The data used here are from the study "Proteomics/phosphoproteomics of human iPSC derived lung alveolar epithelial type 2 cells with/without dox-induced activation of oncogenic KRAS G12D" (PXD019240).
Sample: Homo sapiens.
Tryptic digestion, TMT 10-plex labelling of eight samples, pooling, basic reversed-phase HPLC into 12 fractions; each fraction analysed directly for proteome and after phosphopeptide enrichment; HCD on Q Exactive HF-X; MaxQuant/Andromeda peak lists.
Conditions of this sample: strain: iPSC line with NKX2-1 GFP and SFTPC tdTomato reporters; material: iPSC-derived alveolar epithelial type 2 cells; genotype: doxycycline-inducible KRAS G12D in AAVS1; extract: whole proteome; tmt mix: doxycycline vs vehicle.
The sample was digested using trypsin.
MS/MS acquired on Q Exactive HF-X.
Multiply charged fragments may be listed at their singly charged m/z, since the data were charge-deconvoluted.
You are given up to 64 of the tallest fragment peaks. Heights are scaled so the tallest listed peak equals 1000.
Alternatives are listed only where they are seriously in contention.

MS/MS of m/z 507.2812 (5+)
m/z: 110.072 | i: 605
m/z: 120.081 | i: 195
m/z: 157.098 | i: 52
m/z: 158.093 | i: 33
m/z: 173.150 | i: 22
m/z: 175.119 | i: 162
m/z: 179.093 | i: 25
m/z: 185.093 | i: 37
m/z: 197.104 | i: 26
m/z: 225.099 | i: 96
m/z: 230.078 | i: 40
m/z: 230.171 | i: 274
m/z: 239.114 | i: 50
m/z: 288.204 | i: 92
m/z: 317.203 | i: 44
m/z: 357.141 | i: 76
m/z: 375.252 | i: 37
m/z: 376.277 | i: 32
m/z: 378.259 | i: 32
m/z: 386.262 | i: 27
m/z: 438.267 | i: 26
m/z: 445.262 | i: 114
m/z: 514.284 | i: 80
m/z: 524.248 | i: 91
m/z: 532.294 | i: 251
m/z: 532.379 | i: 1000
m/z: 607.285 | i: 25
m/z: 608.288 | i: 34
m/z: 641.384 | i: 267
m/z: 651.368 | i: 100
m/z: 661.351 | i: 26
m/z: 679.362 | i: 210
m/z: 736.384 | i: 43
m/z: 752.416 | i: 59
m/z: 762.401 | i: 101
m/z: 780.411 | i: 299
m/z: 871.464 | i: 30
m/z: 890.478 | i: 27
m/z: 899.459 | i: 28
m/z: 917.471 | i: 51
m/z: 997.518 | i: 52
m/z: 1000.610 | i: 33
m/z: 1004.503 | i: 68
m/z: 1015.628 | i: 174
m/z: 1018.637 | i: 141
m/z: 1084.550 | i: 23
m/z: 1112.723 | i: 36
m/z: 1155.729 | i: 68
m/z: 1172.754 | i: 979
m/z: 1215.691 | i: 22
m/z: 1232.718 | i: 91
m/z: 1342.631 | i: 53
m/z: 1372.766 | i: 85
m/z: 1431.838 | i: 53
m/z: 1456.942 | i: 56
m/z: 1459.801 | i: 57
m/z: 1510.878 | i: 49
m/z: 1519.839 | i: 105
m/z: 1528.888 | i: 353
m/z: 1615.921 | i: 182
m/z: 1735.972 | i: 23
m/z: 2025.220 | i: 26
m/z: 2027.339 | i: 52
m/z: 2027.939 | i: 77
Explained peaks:
mz,ion
175.119,y1 +R
532.379,y2 +K(+229.16)
1172.754,y6
1431.838,y9 +SGD
1528.888,y10 +P
1615.921,y11 +S
317.203,b1 +(+229.16)-S
445.262,b2 +Q
532.294,b3 +S
679.362,b4 +F
780.411,b5 +T
917.471,b6 +H
1004.503,b7 +S
158.093,y1-NH3
1155.729,y6-NH3
1510.878,y10-H2O
514.284,b3-H2O
661.351,b4-H2O
762.401,b5-H2O
899.459,b6-H2O
1342.631,b11-H2O
651.368,a4
752.416,a5
157.098,internal-SP-CO
185.093,internal-SP
197.104,internal-HS-CO
225.099,internal-HS
239.114,internal-TH
357.141,internal-PSGD
641.384,internal-DPK(+229.16)A
110.072,immonium H
120.081,immonium F
230.171,whole tag
Top hit: (+229.16)-SQSFTHSPSGDPK(+229.16)ADK(+229.16)R (confidence 0.99)
Mass error: -0.2 ppm | Intensity explained: 79% | Backbone bonds with an ion: 11 of 16 | Precursor neutral mass: 2531.370 Da | Residues the ladder does not order: S9-D11, P12-D15